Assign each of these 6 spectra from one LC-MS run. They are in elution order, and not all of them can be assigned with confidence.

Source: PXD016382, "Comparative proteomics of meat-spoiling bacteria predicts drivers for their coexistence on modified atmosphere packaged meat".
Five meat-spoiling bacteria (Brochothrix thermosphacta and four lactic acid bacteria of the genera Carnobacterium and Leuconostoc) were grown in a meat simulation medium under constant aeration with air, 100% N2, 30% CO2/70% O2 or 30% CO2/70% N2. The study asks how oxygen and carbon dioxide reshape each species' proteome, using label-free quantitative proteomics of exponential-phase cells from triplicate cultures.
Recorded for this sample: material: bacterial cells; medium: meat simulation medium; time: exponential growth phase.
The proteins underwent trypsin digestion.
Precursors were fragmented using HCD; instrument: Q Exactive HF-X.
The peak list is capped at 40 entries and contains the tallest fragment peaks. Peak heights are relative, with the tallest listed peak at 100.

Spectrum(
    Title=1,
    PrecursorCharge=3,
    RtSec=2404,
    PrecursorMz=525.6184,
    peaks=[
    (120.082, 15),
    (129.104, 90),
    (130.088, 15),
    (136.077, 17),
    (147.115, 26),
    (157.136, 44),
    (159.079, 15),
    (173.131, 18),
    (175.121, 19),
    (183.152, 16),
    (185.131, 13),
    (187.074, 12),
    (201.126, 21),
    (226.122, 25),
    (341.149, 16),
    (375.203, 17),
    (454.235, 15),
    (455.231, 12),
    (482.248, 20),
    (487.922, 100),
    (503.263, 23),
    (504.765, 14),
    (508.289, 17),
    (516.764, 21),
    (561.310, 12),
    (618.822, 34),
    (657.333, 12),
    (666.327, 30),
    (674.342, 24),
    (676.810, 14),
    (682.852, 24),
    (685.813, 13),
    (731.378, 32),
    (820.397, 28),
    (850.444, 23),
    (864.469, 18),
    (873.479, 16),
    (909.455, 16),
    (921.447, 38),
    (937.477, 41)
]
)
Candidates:
  LPQDIVDKYQAER: 99%
Annotation: y1 175.121, y3 375.203, y4 503.263, y5 666.327, y7 909.455, y7++ 455.231, y8++ 504.765, y9++ 561.310, y10++ 618.822, y11++ 682.852, y12++ 731.378, y12+++ 487.922, b4 454.235, y11-NH3++ 674.342, a2 183.152, internal-PQD 341.149, Y immonium 136.077

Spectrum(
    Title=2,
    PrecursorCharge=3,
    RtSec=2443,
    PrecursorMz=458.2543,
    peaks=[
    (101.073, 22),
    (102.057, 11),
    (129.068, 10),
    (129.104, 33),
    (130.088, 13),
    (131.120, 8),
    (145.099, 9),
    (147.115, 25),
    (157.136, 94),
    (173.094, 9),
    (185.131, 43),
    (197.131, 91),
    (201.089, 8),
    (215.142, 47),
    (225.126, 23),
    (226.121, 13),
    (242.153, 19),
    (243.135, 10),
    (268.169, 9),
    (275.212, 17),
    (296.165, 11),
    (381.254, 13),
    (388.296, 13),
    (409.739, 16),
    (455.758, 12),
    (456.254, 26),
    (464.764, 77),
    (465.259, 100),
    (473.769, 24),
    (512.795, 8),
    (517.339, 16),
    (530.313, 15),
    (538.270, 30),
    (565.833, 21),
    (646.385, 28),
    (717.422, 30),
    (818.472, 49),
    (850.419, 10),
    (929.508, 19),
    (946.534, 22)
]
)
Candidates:
  LAIPQMTEEGRK: 90%
Annotation: y1 147.115, y7 850.419, y9++ 538.270, b2 185.131, y1-NH3 130.088, a2 157.136

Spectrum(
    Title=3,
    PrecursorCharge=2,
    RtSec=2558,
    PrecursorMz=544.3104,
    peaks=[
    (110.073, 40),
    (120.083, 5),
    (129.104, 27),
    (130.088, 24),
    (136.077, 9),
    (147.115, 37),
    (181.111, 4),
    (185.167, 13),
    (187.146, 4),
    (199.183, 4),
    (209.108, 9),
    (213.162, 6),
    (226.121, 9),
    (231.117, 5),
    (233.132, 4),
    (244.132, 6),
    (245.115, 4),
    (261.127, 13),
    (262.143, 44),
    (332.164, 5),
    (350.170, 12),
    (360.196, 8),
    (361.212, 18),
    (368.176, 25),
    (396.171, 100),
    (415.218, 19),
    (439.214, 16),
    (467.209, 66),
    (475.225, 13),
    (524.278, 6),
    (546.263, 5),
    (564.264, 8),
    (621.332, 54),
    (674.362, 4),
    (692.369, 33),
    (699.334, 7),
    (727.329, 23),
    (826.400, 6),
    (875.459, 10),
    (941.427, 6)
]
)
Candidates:
  LLQDTLADAK: 60%
  anything else: 40%
Annotation: y1 147.115, y1-H2O 129.104, y1-NH3 130.088, a2 199.183

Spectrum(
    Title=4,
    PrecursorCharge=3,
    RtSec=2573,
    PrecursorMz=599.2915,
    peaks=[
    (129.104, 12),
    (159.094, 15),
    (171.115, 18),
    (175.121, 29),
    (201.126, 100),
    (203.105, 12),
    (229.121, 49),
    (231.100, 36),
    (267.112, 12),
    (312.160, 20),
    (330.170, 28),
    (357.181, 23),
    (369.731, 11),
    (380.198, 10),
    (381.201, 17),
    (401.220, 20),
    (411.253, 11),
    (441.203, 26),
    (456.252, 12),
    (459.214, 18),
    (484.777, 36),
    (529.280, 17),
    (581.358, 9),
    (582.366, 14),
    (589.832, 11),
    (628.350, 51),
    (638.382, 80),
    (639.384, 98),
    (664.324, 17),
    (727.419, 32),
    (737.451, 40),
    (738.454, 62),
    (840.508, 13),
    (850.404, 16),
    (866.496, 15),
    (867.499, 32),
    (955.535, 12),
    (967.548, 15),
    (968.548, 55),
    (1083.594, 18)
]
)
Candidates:
  SKQGTDLSEWSDISDK: 60%
  anything else: 40%
Annotation: y6 664.324, y7 850.404, b4 401.220, b7-NH3++ 357.181, W immonium 159.094

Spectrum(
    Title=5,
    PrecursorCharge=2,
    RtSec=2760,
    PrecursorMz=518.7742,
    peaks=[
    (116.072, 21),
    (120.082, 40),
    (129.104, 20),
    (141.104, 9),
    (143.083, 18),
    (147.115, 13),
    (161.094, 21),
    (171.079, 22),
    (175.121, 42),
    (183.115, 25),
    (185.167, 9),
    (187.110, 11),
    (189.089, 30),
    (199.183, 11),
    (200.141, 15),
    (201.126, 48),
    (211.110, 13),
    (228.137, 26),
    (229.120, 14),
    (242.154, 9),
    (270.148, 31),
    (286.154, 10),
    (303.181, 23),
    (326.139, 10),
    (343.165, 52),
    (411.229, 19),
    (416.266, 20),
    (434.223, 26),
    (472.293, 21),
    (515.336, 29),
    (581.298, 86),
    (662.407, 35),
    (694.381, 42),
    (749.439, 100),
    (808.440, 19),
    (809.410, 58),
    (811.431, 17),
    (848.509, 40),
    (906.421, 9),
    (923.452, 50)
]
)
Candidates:
  INDLFMQR: 99%
Annotation: y1 175.121, y2 303.181, y3 434.223, y4 581.298, y5 694.381, y6 809.410, y7 923.452, b2 228.137, b3 343.165, y2-NH3 286.154, y7-NH3 906.421, b2-NH3 211.110, b3-NH3 326.139, a2 200.141, F immonium 120.082
Likely interfering peptide: STVSFVLQR, charge 2, m/z 518.80; its peaks: b2 189.089, y3 416.266, y4 515.336, y5 662.407, y6 749.439, y7 848.509

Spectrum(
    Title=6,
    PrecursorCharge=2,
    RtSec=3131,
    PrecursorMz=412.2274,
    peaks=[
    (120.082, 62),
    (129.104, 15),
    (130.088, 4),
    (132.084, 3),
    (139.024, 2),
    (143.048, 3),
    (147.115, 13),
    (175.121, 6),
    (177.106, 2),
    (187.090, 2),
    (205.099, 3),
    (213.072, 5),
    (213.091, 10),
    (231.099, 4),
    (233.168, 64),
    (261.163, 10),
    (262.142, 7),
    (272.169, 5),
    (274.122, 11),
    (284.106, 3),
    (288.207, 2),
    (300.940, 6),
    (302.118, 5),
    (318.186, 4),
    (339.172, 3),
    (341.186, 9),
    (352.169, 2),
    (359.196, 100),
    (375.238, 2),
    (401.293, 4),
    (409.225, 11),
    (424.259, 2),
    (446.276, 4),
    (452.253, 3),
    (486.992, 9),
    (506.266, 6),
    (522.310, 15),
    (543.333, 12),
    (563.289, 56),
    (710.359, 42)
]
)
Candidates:
  LFGFPDK: 99%
Annotation: y1 147.115, y2 262.142, y3 359.196, y4 506.266, y5 563.289, y6 710.359, b2 261.163, b3 318.186, y1-H2O 129.104, y1-NH3 130.088, y3-H2O 341.186, a2 233.168, internal-FG-CO 177.106, internal-FG 205.099, internal-PD 213.091, internal-FGF 352.169, F immonium 120.082